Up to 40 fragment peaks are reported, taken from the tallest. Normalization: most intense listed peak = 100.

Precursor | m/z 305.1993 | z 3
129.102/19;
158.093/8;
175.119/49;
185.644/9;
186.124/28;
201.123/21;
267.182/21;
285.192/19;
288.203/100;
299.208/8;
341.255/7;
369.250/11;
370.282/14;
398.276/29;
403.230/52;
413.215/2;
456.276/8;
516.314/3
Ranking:
1. GKVLIDIR (99%)
PTMs: none
Formula: C41H76N12O11
Monoisotopic mass: 912.5757 Da
Backbone bonds with an ion: 6 of 7
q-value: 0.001
Protein match: Activated RNA polymerase II transcriptional coactivator p15 (SUB1, P53999)
Residues: 79-86
Organism: Homo sapiens
What each peak is: y1-NH3 at 158.093, y1 at 175.119, b2 at 186.124, b3-H2O at 267.182, b3 at 285.192, y2 at 288.203, internal-KVL at 341.255, a4 at 370.282, b4 at 398.276, y3 at 403.230, y4 at 516.314

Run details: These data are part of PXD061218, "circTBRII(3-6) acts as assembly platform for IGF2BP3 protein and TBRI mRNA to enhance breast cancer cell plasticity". Species sampled: Homo sapiens. Recorded for this sample: strain: MDA-MB-231; material: cell lysate; extract: RNA pull-down with biotinylated antisense probe, on-bead tryptic digest. Proteins were digested with trypsin. The instrument was Orbitrap Exploris 480, and the fragmentation method was HCD.